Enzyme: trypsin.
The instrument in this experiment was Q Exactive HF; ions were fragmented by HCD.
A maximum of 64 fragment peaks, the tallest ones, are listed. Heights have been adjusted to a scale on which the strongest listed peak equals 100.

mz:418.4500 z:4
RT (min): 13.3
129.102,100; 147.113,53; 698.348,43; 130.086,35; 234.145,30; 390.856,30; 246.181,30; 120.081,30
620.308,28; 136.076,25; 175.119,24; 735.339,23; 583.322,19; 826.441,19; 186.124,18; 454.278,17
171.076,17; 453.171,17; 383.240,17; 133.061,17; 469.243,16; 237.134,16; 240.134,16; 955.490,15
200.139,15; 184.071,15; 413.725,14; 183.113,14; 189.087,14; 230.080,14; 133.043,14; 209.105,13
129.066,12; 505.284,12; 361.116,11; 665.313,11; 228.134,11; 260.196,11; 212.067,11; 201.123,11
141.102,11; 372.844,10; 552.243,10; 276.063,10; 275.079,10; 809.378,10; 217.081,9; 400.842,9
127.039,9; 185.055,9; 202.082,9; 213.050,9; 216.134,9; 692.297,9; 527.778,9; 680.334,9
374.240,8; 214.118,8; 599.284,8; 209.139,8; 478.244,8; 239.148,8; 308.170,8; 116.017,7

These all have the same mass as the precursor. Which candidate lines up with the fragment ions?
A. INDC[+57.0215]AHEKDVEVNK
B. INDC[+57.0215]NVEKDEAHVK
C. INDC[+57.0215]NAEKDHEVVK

B

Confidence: confident
Ions assigned: 129.102 (y1-H2O), 130.086 (y1-NH3), 133.043 (imm(C(cam))), 147.113 (y1), 200.139 (a2), 228.134 (b2), 246.181 (y2), 308.170 (int. AHV), 383.240 (y3), 413.725 (y7++), 453.171 (int. DEAH), 454.278 (y4), 469.243 (y8-H2O++), 478.244 (y8++), 527.778 (y9++), 583.322 (y5), 680.334 (y6-H2O), 698.348 (y6), 826.441 (y7), 955.490 (y8)